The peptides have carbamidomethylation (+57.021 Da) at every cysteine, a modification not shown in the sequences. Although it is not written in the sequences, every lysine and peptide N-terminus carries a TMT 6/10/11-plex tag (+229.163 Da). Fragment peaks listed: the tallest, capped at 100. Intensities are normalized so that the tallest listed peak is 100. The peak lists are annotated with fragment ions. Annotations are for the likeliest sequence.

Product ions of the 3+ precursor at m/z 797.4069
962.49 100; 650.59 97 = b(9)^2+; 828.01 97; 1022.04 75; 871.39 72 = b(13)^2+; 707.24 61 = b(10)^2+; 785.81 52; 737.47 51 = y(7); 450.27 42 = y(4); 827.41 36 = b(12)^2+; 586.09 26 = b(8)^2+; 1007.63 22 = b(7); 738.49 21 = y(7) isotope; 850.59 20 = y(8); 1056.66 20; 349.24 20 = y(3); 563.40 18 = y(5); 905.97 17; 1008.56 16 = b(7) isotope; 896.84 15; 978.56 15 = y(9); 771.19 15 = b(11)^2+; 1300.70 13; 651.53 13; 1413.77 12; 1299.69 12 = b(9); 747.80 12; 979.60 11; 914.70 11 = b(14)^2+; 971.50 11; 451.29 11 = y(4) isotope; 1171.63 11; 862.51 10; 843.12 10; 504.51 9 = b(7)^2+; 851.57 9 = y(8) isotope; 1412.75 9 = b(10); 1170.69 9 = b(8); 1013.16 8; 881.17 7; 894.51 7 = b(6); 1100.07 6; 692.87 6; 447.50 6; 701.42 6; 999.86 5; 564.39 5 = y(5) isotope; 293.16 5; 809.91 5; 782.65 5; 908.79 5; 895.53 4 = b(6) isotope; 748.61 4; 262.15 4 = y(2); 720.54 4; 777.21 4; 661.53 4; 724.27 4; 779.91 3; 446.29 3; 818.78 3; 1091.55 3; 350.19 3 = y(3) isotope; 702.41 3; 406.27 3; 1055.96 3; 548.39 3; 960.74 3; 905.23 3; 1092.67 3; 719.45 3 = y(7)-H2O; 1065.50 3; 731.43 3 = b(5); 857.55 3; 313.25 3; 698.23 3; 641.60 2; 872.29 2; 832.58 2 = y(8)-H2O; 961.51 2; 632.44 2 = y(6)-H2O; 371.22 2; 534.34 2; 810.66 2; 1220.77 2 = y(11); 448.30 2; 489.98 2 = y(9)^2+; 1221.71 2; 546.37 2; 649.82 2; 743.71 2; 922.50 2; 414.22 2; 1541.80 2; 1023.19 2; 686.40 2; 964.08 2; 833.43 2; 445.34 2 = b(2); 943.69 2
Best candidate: TNGDNYLYEIQLSSITSSR (99%)
Mods: only the fixed ones
Calculated mass: 2389.1964 Da
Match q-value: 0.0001
Species: Homo sapiens
Neutral mass: 2389.199 Da

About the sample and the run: Derived from Homo sapiens. Sample conditions: run type: fraction series; strain: Jurkat; material: cells; health: T-cell acute lymphoblastic leukemia cell line; time: 4 hours; tmt channels: vehicle (DMSO) x3, ALV1 1 µM, ALV2 1 µM; fraction: 12. The proteins underwent trypsin digestion. Instrument used: Orbitrap Fusion Lumos. Fragmentation used: CID. Low-resolution MS/MS; allow 0.5 m/z on fragment masses.